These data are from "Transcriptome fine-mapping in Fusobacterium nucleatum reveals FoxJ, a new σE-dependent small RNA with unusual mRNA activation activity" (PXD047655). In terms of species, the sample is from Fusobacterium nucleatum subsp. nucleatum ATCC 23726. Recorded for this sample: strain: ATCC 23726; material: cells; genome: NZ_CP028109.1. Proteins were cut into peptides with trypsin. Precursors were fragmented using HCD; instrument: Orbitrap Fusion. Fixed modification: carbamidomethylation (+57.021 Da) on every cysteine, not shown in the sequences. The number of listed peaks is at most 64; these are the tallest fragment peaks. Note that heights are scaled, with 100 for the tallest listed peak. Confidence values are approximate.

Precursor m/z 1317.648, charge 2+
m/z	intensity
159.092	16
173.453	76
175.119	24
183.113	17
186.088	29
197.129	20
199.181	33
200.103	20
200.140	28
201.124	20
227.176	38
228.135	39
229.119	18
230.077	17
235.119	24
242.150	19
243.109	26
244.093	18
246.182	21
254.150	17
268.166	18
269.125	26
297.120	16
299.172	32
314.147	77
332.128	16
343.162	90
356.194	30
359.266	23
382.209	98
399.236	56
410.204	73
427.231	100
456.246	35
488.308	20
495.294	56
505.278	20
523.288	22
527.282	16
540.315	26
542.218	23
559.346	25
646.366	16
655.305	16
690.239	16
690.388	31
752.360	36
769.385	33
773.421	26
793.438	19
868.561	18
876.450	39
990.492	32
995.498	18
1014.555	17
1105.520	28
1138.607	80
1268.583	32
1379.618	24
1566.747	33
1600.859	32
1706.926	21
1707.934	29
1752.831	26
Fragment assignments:
- 246.18: y_2
- 359.27: y_3
- 488.31: y_4
- 559.35: y_5
- 690.39: y_6
- 876.45: y_8
- 990.49: y_9
- 1105.52: y_10
- 1268.58: y_11
- 1566.75: y_14
- 1752.83: y_15
- 200.10: b_3
- 314.15: b_4
- 427.23: b_5
- 540.32: b_6
- 769.39: b_8
- 1379.62: y_12-NH3
- 297.12: b_4-NH3
- 410.20: b_5-NH3
- 523.29: b_6-NH3
- 752.36: b_8-NH3
- 399.24: a_5
- 243.11: GAN internal
- 299.17: ANI internal
- 332.13: EMA internal
- 343.16: IND internal
- 356.19: GANI internal
- 456.25: IIND internal
- 159.09: immonium W
Best hit: AGANIINDIWGLQYDNGEMAELVK [confident]
Modified residues: none; Chemical formula: C116H180N30O38S; Intensity explained: 51%; Backbone bonds with an ion: 16 of 23; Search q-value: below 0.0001; Taxon: Fusobacterium nucleatum